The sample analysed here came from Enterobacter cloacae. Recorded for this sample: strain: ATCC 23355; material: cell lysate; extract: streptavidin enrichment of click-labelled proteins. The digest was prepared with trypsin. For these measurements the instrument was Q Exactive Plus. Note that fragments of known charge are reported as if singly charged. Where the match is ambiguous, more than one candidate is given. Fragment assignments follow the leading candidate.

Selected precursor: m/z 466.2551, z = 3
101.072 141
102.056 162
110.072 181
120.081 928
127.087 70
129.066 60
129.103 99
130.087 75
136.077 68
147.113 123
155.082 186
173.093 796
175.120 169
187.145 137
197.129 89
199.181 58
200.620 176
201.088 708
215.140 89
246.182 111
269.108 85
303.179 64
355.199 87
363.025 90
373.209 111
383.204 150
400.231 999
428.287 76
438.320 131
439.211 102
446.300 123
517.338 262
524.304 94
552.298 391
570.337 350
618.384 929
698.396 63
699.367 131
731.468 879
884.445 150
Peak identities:
* 175.12 = y1 +R
* 303.18 = y3 +GA
* 400.23 = y4 +P
* 200.62 = y4^2
* 570.34 = y6 +GI
* 698.40 = y7 +Q
* 269.11 = b2 +HM
* 439.21 = b4 +LG
* 552.30 = b5 +L
* 699.37 = b6 +F
* 884.45 = b8 +QG
* 383.20 = y4-NH3
* 524.30 = a5
* 127.09 = int. PG-CO
* 129.07 = int. GA
* 155.08 = int. PG
* 101.07 = immonium Q
* 110.07 = immonium H
* 120.08 = immonium F
Sequence: HMLGLFQGIPGAR
Assignment confidence: 99%
Molecular formula: C63H101N19O15S; Theoretical neutral mass: 1395.7445 Da; Precursor error: -0.8 ppm; Matched intensity: 46%; Bond coverage: 9 of 12; Stretches of unproven order: H1-M2, L3-G4, G11-A12